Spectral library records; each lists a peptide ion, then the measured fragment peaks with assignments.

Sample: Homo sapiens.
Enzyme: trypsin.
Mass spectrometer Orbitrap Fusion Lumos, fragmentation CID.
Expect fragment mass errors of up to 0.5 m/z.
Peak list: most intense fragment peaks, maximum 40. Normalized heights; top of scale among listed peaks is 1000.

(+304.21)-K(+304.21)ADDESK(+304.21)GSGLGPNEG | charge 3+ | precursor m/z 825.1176
398.16:141 <y4-H2O>; 462.24:398 <b3^2+>; 473.27:283 <y5>; 519.71:525 <b4^2+>;
572.31:138; 586.33:165 <y6>; 648.35:140; 667.71:352 <b11^3+>;
686.68:360; 718.92:156; 724.65:202; 751.71:232;
757.34:249 <b14^3+>; 763.10:279; 769.59:154; 787.25:214 <y9>;
790.38:198; 792.72:853; 793.98:225; 800.29:678 <b15^3+>;
807.35:695; 808.44:334; 813.13:339; 816.33:330;
843.78:230; 945.10:374; 950.76:175; 964.24:144;
1001.17:706 <b11^2+>; 1029.83:495 <b12^2+>; 1038.69:143 <b4>; 1121.47:216;
1148.77:357; 1150.40:135; 1156.37:156; 1157.40:1000;
1158.81:670; 1160.12:283; 1306.81:187 <y11>; 1435.77:300 <y12>
Probability correct: 0.99

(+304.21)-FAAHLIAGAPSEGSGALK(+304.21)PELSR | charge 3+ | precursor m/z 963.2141
366.28:368 <b4^2+>; 422.76:269 <b5^2+>; 423.45:123; 452.31:230 <b1>;
523.24:122 <b2>; 543.25:340 <b8^2+>; 578.86:148 <b9^2+>; 594.35:371 <b3>;
601.35:672 <y5>; 602.35:227 <y5 isotope>; 710.19:143 <y11^2+>; 731.38:280 <b4>;
732.39:117 <b4 isotope>; 844.52:296 <b5>; 845.62:176 <b5 isotope>; 866.73:1000 <y14^2+>;
902.18:129 <y15^2+>; 912.53:130; 930.78:316 <y16^2+>; 1022.43:115 <y18^2+>;
1028.59:236 <b7>; 1033.66:158 <y6>; 1079.45:250 <y19^2+>; 1144.36:763 <b18^2+>;
1145.20:125; 1146.79:127 <y7>; 1148.14:361 <y20^2+>; 1156.62:351 <b9>;
1157.69:233 <b9 isotope>; 1219.21:235; 1364.29:767; 1365.50:803;
1366.52:554; 1367.59:540; 1418.75:125 <y11>; 1419.80:121 <y11 isotope>;
1469.83:113 <b12>; 1731.84:254 <y14>; 1732.95:213 <y14 isotope>; 1734.01:116
Probability correct: 0.99